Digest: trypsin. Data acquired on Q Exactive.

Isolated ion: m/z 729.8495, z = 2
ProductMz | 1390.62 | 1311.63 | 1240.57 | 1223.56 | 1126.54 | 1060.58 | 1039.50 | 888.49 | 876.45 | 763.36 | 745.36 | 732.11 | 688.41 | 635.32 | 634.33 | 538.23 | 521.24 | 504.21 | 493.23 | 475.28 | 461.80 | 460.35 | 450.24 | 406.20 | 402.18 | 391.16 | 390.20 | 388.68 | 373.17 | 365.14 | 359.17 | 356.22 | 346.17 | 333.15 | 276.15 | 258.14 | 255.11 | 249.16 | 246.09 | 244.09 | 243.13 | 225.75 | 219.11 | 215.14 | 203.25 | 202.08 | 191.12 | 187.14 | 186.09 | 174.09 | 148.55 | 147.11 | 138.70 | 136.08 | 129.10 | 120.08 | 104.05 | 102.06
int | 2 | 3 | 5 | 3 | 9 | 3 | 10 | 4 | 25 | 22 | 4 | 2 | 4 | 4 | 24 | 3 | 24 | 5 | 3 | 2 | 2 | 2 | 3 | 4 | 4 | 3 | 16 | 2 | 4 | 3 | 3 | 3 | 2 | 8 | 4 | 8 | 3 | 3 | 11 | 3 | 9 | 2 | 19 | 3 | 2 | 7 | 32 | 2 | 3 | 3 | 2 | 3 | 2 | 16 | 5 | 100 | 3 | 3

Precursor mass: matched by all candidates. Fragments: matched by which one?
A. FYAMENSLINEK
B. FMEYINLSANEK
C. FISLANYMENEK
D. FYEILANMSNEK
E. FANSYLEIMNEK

Chosen: E (FANSYLEIMNEK). Counting the matched b and y ions gives 4 for A, 5 for B, 4 for C, 4 for D and 13 for E.

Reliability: 99%
Peak labels:
ion	m/z
y1	147.11
y2	276.15
y3	390.20
y4	521.24
y5	634.33
y6	763.36
y7	876.45
y8	1039.50
y9	1126.54
y10	1240.57
y11	1311.63
b2	219.11
b3	333.15
y1-H2O	129.10
y2-H2O	258.14
y3-NH3	373.17
y4-NH3	504.21
y6-H2O	745.36
y10-NH3	1223.56
b4-H2O	402.18
a2	191.12
NS-CO internal	174.09
AN internal	186.09
NS internal	202.08
LE-CO internal	215.14
LE internal	243.13
NE internal	244.09
MN internal	246.09
LEI internal	356.22
IMN internal	359.17
NSY internal	365.14
YLE internal	406.20
SYLE internal	493.23
immonium E	102.06
immonium M	104.05
immonium F	120.08
immonium Y	136.08